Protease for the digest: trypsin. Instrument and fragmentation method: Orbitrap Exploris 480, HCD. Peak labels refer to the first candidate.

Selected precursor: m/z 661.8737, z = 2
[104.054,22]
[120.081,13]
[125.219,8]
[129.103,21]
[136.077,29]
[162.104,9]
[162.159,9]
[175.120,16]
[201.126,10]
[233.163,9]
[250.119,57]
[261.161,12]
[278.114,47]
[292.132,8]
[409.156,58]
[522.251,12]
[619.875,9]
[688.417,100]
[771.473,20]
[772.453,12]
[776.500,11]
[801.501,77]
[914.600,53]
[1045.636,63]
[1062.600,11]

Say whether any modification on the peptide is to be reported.
No, nothing to report.

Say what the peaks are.
175.120 y1 +R | 688.417 y6 | 801.501 y7 +L | 1045.636 y9 +MI | 278.114 b2 +NY | 409.156 b3 +M | 250.119 a2 | 261.161 int. LF | 104.054 imm. M | 120.081 imm. F | 136.077 imm. Y

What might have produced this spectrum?
NYMILPLFVGR
Estimated confidence: firm, 99%

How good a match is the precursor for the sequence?
Against the calculated m/z of 661.8681, the error is +8.4 ppm.

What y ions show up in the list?
y1, y6, y7 and y9.

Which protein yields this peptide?
Lon protease (lon, A0A4P6HPL7, Solidesulfovibrio carbinolicus), residues 51 to 61.